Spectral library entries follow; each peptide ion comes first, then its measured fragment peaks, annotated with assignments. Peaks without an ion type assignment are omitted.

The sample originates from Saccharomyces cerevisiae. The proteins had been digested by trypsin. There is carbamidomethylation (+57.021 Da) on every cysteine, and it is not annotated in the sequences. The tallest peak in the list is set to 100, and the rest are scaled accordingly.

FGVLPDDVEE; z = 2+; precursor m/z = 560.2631
120.080=92 (imm F)
130.050=28 (y1-H2O)
148.060=75 (y1)
177.102=11 (a2)
205.097=61 (b2)
259.092=76 (y2-H2O)
270.183=13 (GVL internal)
276.171=31 (a3)
277.103=13 (y2)
304.165=100 (b3)
328.114=76 (PDD internal)
389.254=13 (a4)
417.250=15 (b4)
427.183=42 (PDDV internal)
556.226=28 (PDDVE internal)
703.276=21 (y6)
716.360=12 (a7)
744.356=28 (b7)
Posterior probability: 99%